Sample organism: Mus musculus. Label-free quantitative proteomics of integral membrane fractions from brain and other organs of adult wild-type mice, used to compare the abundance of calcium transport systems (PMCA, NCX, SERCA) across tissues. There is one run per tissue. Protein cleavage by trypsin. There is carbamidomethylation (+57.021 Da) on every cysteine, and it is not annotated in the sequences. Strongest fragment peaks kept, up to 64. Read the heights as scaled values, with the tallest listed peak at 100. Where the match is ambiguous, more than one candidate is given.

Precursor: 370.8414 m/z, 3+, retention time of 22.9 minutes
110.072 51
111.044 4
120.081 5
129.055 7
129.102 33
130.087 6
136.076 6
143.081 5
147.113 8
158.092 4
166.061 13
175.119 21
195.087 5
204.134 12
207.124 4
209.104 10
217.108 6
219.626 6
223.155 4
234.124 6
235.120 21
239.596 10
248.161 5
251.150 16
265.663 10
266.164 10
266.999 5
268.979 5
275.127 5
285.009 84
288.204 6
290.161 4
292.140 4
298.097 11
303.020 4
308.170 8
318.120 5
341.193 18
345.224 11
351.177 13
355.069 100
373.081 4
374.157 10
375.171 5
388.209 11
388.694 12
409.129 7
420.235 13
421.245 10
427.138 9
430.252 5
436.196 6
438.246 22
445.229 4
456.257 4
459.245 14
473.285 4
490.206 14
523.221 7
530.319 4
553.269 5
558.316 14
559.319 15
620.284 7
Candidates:
- HCEPNQGLR - 99%
PTMs: only the fixed ones; Molecular formula: C44H71N17O15S; Calculated monoisotopic mass: 1109.5036 Da; Precursor error: -1.1 ppm; Matched intensity: 16%; Backbone bonds with an ion: 6 of 8; Organism: Mus musculus; Neutral mass: 1109.502 Da; Order taken from the database: H1-C2, P4-N5
Peak assignments:
110.072	Imm-H
175.119	y1
345.224	y3
298.097	b2
427.138	b3
409.129	b3-H2O
288.204	y2
158.092	y1-NH3
456.257	y4-NH3
473.285	y4